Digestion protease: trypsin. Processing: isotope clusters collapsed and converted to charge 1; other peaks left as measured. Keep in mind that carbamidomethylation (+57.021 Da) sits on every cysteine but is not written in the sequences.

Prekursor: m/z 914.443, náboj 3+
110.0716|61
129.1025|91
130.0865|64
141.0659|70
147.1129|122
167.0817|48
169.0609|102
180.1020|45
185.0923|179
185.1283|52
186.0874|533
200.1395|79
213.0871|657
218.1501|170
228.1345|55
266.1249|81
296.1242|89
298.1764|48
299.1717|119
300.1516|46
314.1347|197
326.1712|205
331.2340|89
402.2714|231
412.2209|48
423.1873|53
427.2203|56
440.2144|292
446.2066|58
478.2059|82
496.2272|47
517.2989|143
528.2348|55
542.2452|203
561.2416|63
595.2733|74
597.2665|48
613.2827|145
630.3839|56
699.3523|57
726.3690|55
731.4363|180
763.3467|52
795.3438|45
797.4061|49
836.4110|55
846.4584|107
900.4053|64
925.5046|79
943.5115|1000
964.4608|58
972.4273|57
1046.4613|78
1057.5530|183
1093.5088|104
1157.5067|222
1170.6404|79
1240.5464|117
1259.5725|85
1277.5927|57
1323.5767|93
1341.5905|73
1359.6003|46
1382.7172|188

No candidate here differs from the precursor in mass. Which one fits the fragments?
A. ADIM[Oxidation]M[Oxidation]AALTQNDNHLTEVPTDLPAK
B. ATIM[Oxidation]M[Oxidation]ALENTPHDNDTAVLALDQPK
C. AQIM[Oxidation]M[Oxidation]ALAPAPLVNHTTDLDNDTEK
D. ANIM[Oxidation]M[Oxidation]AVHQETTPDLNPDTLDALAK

D
The b and y ion matches total 4 for A, 2 for B, 1 for C and 19 for D.

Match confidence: 99%
Ions assigned:
147.11  y1+
218.15  y2+
331.23  y3+
402.27  y4+
517.30  y5+
630.38  y6+
731.44  y7+
846.46  y8+
943.51  y9+
1057.55  y10+
1170.64  y11+
1382.72  y13+
186.09  b2+
299.17  b3+
446.21  b4+
763.35  b7+
900.41  b8+
1157.51  b10+
1359.60  b12+
129.10  y1-H2O+
130.09  y1-NH3+
200.14  y2-H2O+
925.50  y9-H2O+
169.06  b2-NH3+
699.35  b7-CH4SO+
836.41  b8-CH4SO+
1093.51  b10-CH4SO+
1240.55  b11-H2O+
1341.59  b12-H2O+
185.09  int. PD-CO
185.13  int. AL
213.09  int. PD
228.13  int. NI
266.12  int. HQ
296.12  int. TPD-H2O
314.13  int. TPD
326.17  int. PDL
427.22  int. TPDL
440.21  int. PDLN
542.25  int. PDTLD
613.28  int. PDTLDA
110.07  immonium H